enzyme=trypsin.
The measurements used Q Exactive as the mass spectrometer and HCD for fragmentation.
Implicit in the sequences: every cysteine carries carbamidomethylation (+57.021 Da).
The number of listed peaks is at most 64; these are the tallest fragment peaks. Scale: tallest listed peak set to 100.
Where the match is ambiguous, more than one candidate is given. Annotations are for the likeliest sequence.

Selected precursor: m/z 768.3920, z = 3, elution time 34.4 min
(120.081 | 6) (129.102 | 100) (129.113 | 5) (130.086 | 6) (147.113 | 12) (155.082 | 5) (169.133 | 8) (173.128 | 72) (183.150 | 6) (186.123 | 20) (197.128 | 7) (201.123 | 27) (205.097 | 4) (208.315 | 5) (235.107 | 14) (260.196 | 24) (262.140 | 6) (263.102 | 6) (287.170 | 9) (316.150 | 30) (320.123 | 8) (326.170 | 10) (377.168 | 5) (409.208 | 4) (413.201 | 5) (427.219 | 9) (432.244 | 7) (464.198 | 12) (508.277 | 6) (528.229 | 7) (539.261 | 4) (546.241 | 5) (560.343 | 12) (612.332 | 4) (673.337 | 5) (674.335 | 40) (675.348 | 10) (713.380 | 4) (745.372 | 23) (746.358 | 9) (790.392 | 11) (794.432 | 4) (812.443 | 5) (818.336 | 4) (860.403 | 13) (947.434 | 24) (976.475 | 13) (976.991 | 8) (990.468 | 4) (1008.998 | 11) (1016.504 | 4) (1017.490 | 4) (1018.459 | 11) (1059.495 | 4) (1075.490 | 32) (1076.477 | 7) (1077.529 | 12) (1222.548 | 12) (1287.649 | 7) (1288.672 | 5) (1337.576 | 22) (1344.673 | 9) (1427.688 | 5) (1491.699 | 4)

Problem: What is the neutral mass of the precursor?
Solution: 2302.154 Da, from (m/z − 1.00728) × 3.

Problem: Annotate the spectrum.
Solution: y1-H2O+ (129.10); y1-NH3+ (130.09); y1+ (147.11); y2+ (260.20); b3+ (287.17); PVE internal (326.17); PVET internal (427.22); y4+ (432.24); y9++ (539.26); y5+ (560.34); b6+ (612.33); b7+ (713.38); y13++ (746.36); y7+ (790.39); b8-H2O+ (794.43); b8+ (812.44); y8+ (976.48); y18++ (1009.00); b10+ (1016.50); y11+ (1287.65); y12+ (1344.67); y13+ (1491.70)

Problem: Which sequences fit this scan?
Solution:
1. TGKPVETVM[Oxidation]GPLTWDDKGDLK, very strong

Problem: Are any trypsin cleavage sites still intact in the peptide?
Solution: 1, after K17.